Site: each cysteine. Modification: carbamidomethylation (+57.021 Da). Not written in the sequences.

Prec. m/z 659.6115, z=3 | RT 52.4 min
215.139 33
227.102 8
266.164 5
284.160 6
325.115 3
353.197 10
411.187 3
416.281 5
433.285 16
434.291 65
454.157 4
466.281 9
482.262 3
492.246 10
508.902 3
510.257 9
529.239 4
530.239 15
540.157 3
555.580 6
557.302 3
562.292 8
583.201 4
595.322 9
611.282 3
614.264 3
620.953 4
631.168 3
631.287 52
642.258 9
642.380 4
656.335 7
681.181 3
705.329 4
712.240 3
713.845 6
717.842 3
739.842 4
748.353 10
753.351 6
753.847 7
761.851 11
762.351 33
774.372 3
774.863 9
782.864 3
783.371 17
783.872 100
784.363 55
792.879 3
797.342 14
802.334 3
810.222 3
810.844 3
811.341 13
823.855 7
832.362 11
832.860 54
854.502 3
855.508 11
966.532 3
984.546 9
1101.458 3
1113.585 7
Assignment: TIAS(ph)DS(ph)EEEAGK(+4)ELSDK(+4)
How sure: 0.99
Other contenders: nothing close
Chemical formula: C73H115[2H]8N19O40P2
Error: -1.3 ppm
Cleavages seen: 9 of 16
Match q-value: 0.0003
Protein: Protein IWS1 homolog (IWS1, Q96ST2)
Protein's organism: Homo sapiens
Observed mass: 1975.813 Da
Assignments:
* 215.139 = b2
* 266.164 = y2
* 353.197 = y3
* 466.281 = y4
* 557.302 = y10++
* 595.322 = y5
* 656.335 = y12-H3PO4++
* 705.329 = y12++
* 713.845 = y13-H3PO4++
* 797.342 = y14-H3PO4++
* 832.860 = y15-H3PO4++
* 855.508 = y8
* 966.532 = y9-H2O
* 984.546 = y9
* 1113.585 = y10

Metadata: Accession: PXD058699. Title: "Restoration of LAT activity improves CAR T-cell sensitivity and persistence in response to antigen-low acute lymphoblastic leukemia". Sample species: Homo sapiens. Sample details: strain: Jurkat (CD22BBz CAR clone) co-incubated with NALM6; material: cells; time: 15 min co-incubation; extract: phosphopeptides (TiO2 and Fe-NTA enrichment); fraction: high pH fraction 5. Peptides were produced with trypsin as the protease. Instrument used: Q Exactive HF-X. Fragmentation used: HCD.